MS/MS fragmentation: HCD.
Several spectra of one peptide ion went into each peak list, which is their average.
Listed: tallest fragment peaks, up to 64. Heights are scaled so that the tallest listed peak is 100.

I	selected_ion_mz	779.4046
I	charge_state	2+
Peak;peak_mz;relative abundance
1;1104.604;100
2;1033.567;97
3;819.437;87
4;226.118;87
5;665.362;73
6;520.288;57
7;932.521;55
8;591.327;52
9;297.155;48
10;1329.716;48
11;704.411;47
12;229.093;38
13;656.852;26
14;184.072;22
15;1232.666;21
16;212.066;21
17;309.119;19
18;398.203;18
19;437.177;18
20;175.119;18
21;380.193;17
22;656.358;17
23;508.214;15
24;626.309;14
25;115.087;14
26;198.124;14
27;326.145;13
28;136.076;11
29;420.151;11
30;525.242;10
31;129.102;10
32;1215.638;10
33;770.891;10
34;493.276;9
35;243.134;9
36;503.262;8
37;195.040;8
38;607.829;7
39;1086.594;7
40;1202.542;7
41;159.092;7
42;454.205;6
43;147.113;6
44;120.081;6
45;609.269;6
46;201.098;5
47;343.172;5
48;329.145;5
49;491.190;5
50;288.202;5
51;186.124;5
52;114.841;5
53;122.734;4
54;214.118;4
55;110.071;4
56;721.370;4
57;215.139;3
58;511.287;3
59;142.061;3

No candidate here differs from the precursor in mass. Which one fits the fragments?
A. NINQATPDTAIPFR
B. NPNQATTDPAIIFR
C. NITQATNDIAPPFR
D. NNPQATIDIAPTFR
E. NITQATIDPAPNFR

It's D: NNPQATIDIAPTFR. b and y ions that find a matching peak: 3 for A, 9 for B, 1 for C, 15 for D and 1 for E.

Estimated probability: 99%
Peak identities:
120.081  imm(F)
175.119  y1
198.124  PQ-CO internal
201.098  a2
212.066  b2-NH3
215.139  TI internal
226.118  PQ internal
229.093  b2
297.155  PQA internal
309.119  b3-NH3
326.145  b3
398.203  PQAT internal
437.177  b4-NH3
454.205  b4
503.262  y4-NH3
508.214  b5-NH3
511.287  PQATI internal
520.288  y4
525.242  b5
591.327  y5
607.829  y11-H2O 2+
609.269  b6-NH3
626.309  PQATID internal
656.358  y12-H2O 2+
656.852  y12-NH3 2+
665.362  y12 2+
704.411  y6
721.370  b7-H2O
770.891  p-NH3 2+
819.437  y7
932.521  y8
1033.567  y9
1086.594  y10-H2O
1104.604  y10
1215.638  y11-NH3
1232.666  y11
1329.716  y12